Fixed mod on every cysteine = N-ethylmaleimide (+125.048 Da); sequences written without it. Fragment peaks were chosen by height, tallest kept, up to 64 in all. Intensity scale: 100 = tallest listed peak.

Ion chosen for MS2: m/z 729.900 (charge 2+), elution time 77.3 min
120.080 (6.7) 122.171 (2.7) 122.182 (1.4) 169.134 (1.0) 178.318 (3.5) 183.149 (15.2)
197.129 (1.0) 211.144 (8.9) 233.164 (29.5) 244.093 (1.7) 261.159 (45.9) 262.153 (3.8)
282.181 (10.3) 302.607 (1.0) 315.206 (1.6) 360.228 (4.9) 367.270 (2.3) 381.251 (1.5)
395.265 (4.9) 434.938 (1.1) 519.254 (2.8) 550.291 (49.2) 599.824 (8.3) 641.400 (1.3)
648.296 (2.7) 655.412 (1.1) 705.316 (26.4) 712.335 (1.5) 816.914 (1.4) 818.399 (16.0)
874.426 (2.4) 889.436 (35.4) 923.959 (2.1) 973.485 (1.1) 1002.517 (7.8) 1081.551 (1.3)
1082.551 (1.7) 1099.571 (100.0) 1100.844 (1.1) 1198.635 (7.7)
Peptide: FLVPIAIGEQESR
Match confidence: 0.99
Modified residues: none; Share of listed intensity explained: 93%; Order not shown by the fragments: F1-L2, Q10-E11, S12-R13
Marked peaks:
- 1099.571: y10
- 550.291: y10²⁺
- 261.159: b2
- 889.436: y8
- 233.164: a2
- 705.316: y6
- 818.399: y7
- 183.149: internal-PI-CO
- 282.181: internal-PIA
- 211.144: internal-PI
- 599.824: y11²⁺
- 1002.517: y9
- 1198.635: y11
- 120.080: immonium F
- 395.265: internal-PIAI
- 360.228: b3
- 262.153: y2
- 519.254: y4
- 648.296: y5
- 1082.551: y10-NH3
- 381.251: internal-VPIA
- 641.400: b6
- 169.134: internal-VP-CO
- 197.129: internal-VP

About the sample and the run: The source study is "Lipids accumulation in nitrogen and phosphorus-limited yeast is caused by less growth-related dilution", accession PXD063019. The study covers Yarrowia lipolytica and Rhodotorula toruloides. Protease: trypsin. The experiment used HCD for fragmentation.